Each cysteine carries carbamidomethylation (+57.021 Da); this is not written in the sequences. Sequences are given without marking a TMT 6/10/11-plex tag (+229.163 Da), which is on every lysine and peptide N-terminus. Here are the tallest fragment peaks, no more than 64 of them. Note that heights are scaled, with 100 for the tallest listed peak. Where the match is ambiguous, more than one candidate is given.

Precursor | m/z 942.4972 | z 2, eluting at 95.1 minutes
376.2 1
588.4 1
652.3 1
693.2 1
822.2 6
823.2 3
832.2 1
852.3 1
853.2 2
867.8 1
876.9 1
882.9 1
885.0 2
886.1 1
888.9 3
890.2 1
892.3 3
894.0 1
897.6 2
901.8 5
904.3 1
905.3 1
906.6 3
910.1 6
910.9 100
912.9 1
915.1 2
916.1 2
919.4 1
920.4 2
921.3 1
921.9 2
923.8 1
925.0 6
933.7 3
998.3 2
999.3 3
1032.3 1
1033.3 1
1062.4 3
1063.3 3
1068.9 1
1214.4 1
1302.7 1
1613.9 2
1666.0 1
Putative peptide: GMTSSEPISIM[+15.9949]EK, probability 0.90
Modified residues: oxidation on M11 | Calculated mass: 1882.9786 Da | Matched intensity: 8% | Backbone bonds with an ion: 1 of 12 | Organism: Homo sapiens | Observed mass: 1882.980 Da | Order not fixed by the main ion series: G1-E6, P7-K13
What each peak is:
y7: 1062.4
b6: 822.2
p-18(2+): 933.7
b6 isotope: 823.2

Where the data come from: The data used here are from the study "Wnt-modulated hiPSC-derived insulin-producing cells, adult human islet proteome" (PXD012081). The origin of the sample is Homo sapiens. The sample: run type: fraction series; material: hiPSC-derived pancreatic endocrine cells and adult pancreatic islets (mixed in TMT pool); extract: basic pH reversed-phase peptide fraction. Protease for the digest: trypsin. MS instrument: Orbitrap Fusion | fragmentation: CID. Fragment tolerance: 0.5 m/z.